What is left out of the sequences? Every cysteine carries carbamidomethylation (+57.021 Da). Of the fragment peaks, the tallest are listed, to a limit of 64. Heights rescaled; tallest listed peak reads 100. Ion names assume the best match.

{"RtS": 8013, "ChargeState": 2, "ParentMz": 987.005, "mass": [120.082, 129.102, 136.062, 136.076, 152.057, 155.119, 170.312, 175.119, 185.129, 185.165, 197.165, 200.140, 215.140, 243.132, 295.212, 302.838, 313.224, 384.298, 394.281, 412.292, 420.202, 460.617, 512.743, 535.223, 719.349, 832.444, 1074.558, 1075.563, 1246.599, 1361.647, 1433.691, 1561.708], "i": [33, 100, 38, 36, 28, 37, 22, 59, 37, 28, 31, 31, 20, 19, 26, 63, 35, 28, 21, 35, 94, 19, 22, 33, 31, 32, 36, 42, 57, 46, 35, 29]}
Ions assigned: nothing assigned
Call: unassigned

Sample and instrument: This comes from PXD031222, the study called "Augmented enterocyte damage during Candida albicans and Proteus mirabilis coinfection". Organisms in this study: Candida albicans and Proteus mirabilis HI4320. The protease used was trypsin. What were the spectra measured on? Q Exactive HF.